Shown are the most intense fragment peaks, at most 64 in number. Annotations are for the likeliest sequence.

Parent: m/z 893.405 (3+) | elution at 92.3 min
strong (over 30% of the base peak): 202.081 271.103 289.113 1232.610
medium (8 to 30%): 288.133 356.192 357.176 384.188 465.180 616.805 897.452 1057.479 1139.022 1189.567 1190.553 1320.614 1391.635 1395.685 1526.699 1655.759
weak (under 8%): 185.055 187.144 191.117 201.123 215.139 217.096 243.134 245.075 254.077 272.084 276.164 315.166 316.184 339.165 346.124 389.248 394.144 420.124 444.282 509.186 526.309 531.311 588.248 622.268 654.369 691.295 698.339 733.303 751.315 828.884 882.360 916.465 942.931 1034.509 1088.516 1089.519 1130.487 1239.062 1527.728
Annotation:
276.164 y2
389.248 y3
526.309 y4
654.369 y5
897.452 y7
1034.509 y8
1232.610 y10
616.805 y10²⁺
1395.685 y11
698.339 y11²⁺
1526.699 y12
1655.759 y13
1057.479 y17²⁺
1139.022 y18²⁺
1239.062 y20²⁺
202.081 b2
289.113 b3
1130.487 y18-NH3²⁺
185.055 b2-NH3
271.103 b3-H2O
272.084 b3-NH3
384.188 b4-H2O
187.144 internal LT-CO
201.123 internal SI
215.139 internal LT
243.134 internal IE
245.075 internal ED
315.166 internal NSI
346.124 internal TED
509.186 internal YTED
Call: SNSIYTEDIEMYPTHNEQHLTR 0.99
Modified residues: none; Molecular formula: C114H172N32O41S; Intensity explained: 70%; Backbone bonds with an ion: 14 of 21; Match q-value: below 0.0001; Protein match: Probable transporter AQR1 (AQR1, P53943); Organism: Saccharomyces cerevisiae; Observed mass: 2677.193 Da

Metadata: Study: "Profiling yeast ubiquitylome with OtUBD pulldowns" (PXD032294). Sample organism: Saccharomyces cerevisiae. Conditions of this sample: material: whole cell lysate, affinity pulldown eluate; medium: YPD; time: mid-exponential phase. The proteins were cleaved with trypsin. Note that the instrument was Q Exactive.